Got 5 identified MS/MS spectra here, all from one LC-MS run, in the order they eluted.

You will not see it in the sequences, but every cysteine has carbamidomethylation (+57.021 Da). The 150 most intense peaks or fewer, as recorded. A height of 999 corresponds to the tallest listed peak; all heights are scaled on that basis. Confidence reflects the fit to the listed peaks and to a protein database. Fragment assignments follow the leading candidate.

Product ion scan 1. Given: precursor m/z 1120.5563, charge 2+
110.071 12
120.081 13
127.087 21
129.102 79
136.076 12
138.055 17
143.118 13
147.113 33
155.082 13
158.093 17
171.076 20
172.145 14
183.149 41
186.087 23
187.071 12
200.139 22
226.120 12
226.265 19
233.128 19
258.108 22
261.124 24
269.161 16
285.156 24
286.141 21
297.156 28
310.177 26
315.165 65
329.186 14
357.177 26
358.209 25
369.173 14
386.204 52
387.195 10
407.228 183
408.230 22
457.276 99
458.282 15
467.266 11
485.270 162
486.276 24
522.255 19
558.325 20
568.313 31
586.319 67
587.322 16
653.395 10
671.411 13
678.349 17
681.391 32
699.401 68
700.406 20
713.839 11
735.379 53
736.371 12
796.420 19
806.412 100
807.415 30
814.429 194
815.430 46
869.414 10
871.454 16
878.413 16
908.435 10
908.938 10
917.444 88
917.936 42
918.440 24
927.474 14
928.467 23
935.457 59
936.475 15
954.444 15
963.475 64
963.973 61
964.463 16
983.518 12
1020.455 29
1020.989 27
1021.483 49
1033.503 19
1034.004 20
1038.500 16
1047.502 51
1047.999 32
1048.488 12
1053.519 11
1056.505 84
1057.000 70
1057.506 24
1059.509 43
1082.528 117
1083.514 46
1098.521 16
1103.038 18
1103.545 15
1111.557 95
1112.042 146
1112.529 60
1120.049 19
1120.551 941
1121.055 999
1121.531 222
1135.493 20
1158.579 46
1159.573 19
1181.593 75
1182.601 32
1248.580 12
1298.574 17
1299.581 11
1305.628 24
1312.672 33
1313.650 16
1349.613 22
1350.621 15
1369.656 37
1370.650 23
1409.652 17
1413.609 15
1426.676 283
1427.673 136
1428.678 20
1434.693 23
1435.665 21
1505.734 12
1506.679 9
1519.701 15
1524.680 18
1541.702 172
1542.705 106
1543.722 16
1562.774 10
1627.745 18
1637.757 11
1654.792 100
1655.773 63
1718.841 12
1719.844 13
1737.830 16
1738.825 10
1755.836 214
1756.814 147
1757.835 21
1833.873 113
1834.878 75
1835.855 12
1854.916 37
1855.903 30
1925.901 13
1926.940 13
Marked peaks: 120.08: imm. F, 129.10: y1-H2O, 136.08: imm. Y, 147.11: y1, 172.15: a2, 187.07: int. AD, 200.14: b2, 233.13: int. PY-CO, 258.11: int. ADA, 261.12: int. PY, 286.14: int. DAV, 297.16: b3-H2O, 310.18: y2, 315.17: b3, 357.18: int. ADAV, 358.21: a4, 369.17: b4-NH3, 386.20: b4, 407.23: y3, 408.23: y3 iso1, 457.28: a5, 458.28: a5 iso1, 467.27: b5-H2O, 485.27: b5, 486.28: b5 iso1, 522.26: y4, 558.33: a6, 568.31: b6-H2O, 586.32: b6, 587.32: b6 iso1, 671.41: a7, 678.35: y5, 681.39: b7-H2O, 699.40: b7, 700.41: b7 iso1, 713.84: y13²⁺, 735.38: y6, 796.42: b8-H2O, 806.41: y7, 807.42: y7 iso1, 814.43: b8, 815.43: b8 iso1, 869.41: y16-H2O²⁺, 871.45: b9, 878.41: y16²⁺, 908.44: b18-H2O²⁺, 908.94: b18-H2O²⁺ iso1, 917.44: b18²⁺, 928.47: b10, 935.46: y8, 963.48: y18²⁺, 963.97: y18²⁺ iso1, 1020.99: y19²⁺, 1021.48: y19²⁺ iso1, 1038.50: b20-H2O²⁺, 1047.50: b20²⁺, 1048.00: b20²⁺ iso1, 1056.51: y20²⁺, 1057.00: y20²⁺ iso1, 1057.51: y20²⁺ iso2, 1059.51: b11, 1082.53: y9, 1111.56: precursor-H2O²⁺, 1112.04: precursor-NH3²⁺, 1120.55: precursor²⁺, 1121.06: precursor²⁺ iso1, 1158.58: b12, 1159.57: b12 iso1, 1181.59: y10, 1182.60: y10 iso1, 1369.66: y12, 1370.65: y12 iso1, 1409.65: y13-NH3, 1426.68: y13, 1427.67: y13 iso1, 1428.68: y13 iso2, 1434.69: b14, 1505.73: b15, 1524.68: y14-NH3, 1541.70: y14, 1542.71: y14 iso1, 1637.76: y15-NH3, 1654.79: y15, 1718.84: b17, 1719.84: b17 iso1, 1737.83: y16-H2O, 1738.83: y16-H2O iso1, 1755.84: y16, 1833.87: b18, 1834.88: b18 iso1, 1854.92: y17, 1855.90: y17 iso1
Best match: KADAVTLDGGMVFEAGRDPYK (firm)
Modifications: none
Theoretical neutral mass: 2239.0943 Da
Error: +1.7 ppm
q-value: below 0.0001
Neutral mass: 2239.098 Da

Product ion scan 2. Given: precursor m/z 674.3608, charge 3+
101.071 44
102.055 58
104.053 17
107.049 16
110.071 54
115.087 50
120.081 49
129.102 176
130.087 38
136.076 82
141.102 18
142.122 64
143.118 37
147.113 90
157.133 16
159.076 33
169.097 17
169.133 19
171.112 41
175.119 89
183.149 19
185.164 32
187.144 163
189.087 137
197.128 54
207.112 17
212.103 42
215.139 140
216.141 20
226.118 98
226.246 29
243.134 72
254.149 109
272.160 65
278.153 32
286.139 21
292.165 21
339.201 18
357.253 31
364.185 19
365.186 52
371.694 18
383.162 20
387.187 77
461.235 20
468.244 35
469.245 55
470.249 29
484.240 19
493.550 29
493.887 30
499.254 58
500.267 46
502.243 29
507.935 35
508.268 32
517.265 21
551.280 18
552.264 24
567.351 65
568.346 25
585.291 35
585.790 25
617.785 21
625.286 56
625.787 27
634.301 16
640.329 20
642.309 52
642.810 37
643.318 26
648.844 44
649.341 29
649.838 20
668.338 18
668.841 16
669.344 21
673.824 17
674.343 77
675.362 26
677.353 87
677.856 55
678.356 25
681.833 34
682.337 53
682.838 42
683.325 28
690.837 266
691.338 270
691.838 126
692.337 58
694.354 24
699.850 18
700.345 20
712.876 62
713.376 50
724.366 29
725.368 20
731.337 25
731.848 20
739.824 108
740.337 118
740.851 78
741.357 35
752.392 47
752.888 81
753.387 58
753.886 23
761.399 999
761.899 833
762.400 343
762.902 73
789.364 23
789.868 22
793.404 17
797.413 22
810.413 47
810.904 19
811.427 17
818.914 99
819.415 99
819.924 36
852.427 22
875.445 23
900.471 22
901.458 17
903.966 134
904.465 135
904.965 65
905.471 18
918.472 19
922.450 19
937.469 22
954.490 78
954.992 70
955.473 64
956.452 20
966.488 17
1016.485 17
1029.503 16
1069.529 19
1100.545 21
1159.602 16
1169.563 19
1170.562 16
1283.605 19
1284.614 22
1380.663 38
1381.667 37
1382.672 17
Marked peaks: 102.06: imm. E, 110.07: imm. H, 120.08: imm. F, 141.10: int. PA-CO, 143.12: int. GL-CO, 159.08: int. TG, 169.10: int. PA, 171.11: int. GL, 175.12: y1, 187.14: a2, 197.13: b2-H2O, 215.14: b2, 216.14: b2 iso1, 226.12: int. PAG, 254.15: b3-H2O, 272.16: b3, 286.14: int. GLD, 339.20: int. AGPL, 387.19: int. TGLD, 461.24: y8-H2O²⁺, 500.27: b5, 567.35: y4, 640.33: y11-NH3²⁺, 648.84: y11²⁺, 649.34: y11²⁺ iso1, 649.84: y11²⁺ iso2, 677.35: y12²⁺, 677.86: y12²⁺ iso1, 678.36: y12²⁺ iso2, 712.88: y13²⁺, 713.38: y13²⁺ iso1, 752.39: y14-H2O²⁺, 752.89: y14-NH3²⁺, 753.39: y14-NH3²⁺ iso1, 753.89: y14-NH3²⁺ iso2, 761.40: y14²⁺, 761.90: y14²⁺ iso1, 762.40: y14²⁺ iso2, 762.90: y14²⁺ iso3, 793.40: y7-NH3, 818.91: y15²⁺, 819.42: y15²⁺ iso1, 903.97: y17²⁺, 904.47: y17²⁺ iso1, 904.97: y17²⁺ iso2, 905.47: y17²⁺ iso3, 922.45: y8-NH3, 954.49: y18²⁺, 954.99: y18²⁺ iso1
Best match: ITGLDPAGPLFEGADVHRR (good)
Modifications: none
Theoretical neutral mass: 2020.0490 Da
Error: +5.7 ppm
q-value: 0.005
Neutral mass: 2020.061 Da

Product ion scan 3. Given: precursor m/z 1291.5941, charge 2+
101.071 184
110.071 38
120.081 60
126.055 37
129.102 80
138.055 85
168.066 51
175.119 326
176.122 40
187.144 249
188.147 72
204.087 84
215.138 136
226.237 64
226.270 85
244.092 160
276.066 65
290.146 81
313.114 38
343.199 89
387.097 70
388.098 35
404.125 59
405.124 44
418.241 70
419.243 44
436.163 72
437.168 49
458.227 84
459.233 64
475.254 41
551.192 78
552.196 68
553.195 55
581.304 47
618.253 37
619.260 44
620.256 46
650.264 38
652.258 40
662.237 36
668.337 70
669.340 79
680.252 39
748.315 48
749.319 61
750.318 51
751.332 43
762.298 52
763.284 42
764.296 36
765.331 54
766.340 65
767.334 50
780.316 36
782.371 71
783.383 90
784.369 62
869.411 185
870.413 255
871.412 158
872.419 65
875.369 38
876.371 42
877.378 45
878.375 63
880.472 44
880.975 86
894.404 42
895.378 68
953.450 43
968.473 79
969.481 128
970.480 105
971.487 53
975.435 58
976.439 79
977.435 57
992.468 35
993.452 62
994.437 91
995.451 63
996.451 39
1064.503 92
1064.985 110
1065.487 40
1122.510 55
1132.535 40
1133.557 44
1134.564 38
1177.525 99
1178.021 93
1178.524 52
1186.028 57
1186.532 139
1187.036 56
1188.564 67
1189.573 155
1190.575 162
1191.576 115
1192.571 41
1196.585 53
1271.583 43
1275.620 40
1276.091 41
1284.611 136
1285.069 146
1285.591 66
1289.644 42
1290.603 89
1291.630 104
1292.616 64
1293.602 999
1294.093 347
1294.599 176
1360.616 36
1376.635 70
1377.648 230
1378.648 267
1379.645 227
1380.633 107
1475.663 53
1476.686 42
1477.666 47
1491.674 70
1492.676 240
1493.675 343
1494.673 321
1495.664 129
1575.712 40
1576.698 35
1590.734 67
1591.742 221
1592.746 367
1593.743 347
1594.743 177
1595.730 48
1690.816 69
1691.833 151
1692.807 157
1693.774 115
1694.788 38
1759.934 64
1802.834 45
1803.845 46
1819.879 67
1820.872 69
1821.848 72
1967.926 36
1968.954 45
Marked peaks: 101.07: imm. Q, 120.08: imm. F, 175.12: y1, 176.12: y1 iso1, 187.14: a2, 188.15: a2 iso1, 215.14: b2, 290.15: y2, 343.20: b3, 404.13: int. QDC, 418.24: y3, 436.16: int. CFQ, 458.23: b4, 551.19: int. QDCF, 581.30: y4, 618.25: b5, 668.34: y5, 765.33: b6, 782.37: y6, 869.41: y7, 875.37: b7-H2O, 876.37: b7-NH3, 877.38: b7-NH3 iso1, 968.47: y8, 975.44: b8-NH3, 992.47: b8, 1188.56: y10, 1271.58: y11-H2O, 1293.60: b11, 1294.60: b11 iso1, 1376.64: y12, 1491.67: y13, 1590.73: y14
Best match: TIQDCFQVVDSTGYVSNSYKDR (firm)
Modifications: only the fixed ones
Theoretical neutral mass: 2581.1755 Da
Error: -0.7 ppm
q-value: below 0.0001
Neutral mass: 2581.174 Da

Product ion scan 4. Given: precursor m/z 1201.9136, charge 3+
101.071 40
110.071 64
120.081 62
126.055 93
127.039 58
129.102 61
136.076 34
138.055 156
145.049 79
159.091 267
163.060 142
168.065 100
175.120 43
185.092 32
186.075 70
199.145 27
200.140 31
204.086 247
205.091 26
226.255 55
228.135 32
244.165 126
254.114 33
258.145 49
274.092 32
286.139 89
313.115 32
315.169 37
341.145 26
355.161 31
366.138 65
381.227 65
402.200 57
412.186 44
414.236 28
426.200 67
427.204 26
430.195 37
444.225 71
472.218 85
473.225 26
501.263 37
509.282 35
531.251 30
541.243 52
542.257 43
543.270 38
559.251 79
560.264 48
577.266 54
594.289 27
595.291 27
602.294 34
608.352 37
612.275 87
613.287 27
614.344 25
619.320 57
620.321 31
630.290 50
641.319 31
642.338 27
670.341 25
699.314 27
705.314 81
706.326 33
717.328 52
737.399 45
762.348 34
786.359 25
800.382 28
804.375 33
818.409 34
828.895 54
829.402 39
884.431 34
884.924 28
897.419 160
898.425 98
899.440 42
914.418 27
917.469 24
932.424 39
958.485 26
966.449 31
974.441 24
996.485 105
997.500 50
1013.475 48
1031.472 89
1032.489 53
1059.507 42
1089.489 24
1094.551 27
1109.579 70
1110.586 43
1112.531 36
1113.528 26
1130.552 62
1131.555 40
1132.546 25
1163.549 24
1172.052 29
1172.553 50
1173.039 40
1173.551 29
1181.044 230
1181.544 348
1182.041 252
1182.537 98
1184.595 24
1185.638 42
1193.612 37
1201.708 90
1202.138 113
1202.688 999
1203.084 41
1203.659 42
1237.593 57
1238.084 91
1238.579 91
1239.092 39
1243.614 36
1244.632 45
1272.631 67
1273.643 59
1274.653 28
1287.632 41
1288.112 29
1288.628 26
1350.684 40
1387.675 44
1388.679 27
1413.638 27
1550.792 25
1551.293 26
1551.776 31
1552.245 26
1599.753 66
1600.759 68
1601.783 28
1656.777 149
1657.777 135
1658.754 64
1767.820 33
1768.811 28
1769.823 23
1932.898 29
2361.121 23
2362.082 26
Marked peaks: 101.07: imm. Q, 110.07: imm. H, 120.08: imm. F, 129.10: y1-H2O, 136.08: imm. Y, 159.09: imm. W, 185.09: int. PS, 199.15: int. VV, 200.14: int. QV-CO, 228.14: int. QV, 244.17: y2, 258.15: a3, 286.14: b3, 315.17: int. SQV, 381.23: y3, 402.20: int. SSQV, 414.24: int. SQVV, 430.20: int. PSSSA, 444.23: a4, 472.22: b4, 473.23: b4 iso1, 509.28: y4, 541.24: b5-H2O, 559.25: b5, 577.27: int. PSSSAF, 602.29: a6, 608.35: y5, 612.28: b6-H2O, 630.29: b6, 699.31: b7-H2O, 717.33: b7, 737.40: y6, 800.38: y13²⁺, 828.90: y14²⁺, 829.40: y14²⁺ iso1, 897.42: y7, 898.43: y7 iso1, 914.42: b9-H2O, 932.42: b9, 966.45: y16²⁺, 996.49: y8, 1013.48: b10-H2O, 1031.47: b10, 1109.58: y9, 1110.59: y9 iso1, 1112.53: b11-H2O, 1113.53: b11-H2O iso1, 1130.55: b11, 1131.56: b11 iso1, 1172.05: y21-H2O²⁺, 1172.55: y21-NH3²⁺, 1181.04: y21²⁺, 1181.54: y21²⁺ iso1, 1182.04: y21²⁺ iso2, 1182.54: y21²⁺ iso3, 1237.59: y22²⁺, 1238.08: y22²⁺ iso1, 1238.58: y22²⁺ iso2, 1243.61: b12, 1272.63: y10, 1273.64: y10 iso1, 1274.65: y10 iso2, 1387.68: y11, 1388.68: y11 iso1, 1599.75: y13, 1600.76: y13 iso1, 1601.78: b16, 1656.78: y14, 1657.78: y14 iso1, 1767.82: y15-NH3, 1768.81: y15-NH3 iso1, 1769.82: y15-NH3 iso2, 2361.12: y21
Best match: DGLWSASSQVVLPSSSAFQGPDDYLVCEVQHPK (good)
Modifications: only the fixed ones
Theoretical neutral mass: 3602.6988 Da
Error: +5.6 ppm
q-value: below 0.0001
Neutral mass: 3602.719 Da

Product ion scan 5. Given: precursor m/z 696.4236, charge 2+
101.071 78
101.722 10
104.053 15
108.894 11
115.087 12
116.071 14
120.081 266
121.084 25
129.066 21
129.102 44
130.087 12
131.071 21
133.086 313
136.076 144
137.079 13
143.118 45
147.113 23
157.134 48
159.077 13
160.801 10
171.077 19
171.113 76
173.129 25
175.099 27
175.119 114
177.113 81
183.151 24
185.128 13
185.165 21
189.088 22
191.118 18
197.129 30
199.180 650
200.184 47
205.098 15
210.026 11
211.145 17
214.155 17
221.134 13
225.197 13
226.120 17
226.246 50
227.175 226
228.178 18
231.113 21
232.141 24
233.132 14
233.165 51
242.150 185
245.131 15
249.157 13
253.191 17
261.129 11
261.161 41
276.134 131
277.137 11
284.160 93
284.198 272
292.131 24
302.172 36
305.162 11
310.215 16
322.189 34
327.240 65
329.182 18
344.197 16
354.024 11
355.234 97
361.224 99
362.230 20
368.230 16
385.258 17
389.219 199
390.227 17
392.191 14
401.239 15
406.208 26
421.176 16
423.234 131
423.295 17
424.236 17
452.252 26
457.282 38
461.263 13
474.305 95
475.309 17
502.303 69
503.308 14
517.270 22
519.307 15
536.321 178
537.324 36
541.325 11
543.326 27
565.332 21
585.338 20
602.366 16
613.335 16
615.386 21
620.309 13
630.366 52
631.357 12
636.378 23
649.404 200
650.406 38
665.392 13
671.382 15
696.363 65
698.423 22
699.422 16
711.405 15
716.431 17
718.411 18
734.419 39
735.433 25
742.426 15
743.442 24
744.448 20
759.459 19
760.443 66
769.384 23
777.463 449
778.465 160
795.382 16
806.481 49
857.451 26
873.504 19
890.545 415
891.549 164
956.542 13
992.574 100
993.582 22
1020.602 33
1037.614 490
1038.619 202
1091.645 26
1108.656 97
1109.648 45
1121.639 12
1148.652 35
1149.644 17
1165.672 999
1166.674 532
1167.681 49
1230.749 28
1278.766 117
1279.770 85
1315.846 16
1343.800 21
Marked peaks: 101.07: imm. Q, 120.08: imm. F, 121.08: imm. F iso1, 129.07: int. GA, 143.12: int. LG-CO, 171.11: int. LG, 175.12: y1, 199.18: a2, 200.18: a2 iso1, 214.16: int. IQ-CO, 227.18: b2, 228.18: b2 iso1, 233.17: int. FI-CO, 242.15: int. IQ, 261.16: int. FI, 276.13: int. GAF, 277.14: int. GAF iso1, 284.20: b3, 305.16: y2-NH3, 322.19: y2, 327.24: a4, 355.23: b4, 389.22: int. FIQ, 406.21: y3-NH3, 423.23: y3, 424.24: y3 iso1, 474.31: a5, 475.31: a5 iso1, 502.30: b5, 503.31: b5 iso1, 519.31: y8²⁺, 536.32: y4, 537.32: y4 iso1, 615.39: b6, 649.40: y5, 650.41: y5 iso1, 743.44: b7, 744.45: b7 iso1, 759.46: y6-H2O, 760.44: y6-NH3, 777.46: y6, 778.47: y6 iso1, 890.55: y7, 891.55: y7 iso1, 1020.60: y8-NH3, 1037.61: y8, 1038.62: y8 iso1, 1108.66: y9, 1148.65: y10-NH3, 1165.67: y10, 1166.67: y10 iso1, 1167.68: y10 iso2, 1278.77: y11, 1279.77: y11 iso1
Best match: ILGAFIQIITFR (firm)
Modifications: none
Theoretical neutral mass: 1390.8337 Da
Error: -0.7 ppm
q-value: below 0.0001
Neutral mass: 1390.833 Da
Looks chimeric with: STLVSVAVALAAYK, 2+, precursor 696.91. Ions: 147.11: y1, 189.09: b2, 302.17: b3, 401.24: b4, 452.25: y4, 565.33: y5, 806.48: y8, 992.57: y10, 1091.65: y11

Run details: Digestion was done with trypsin. Instrument | Orbitrap Exploris 480.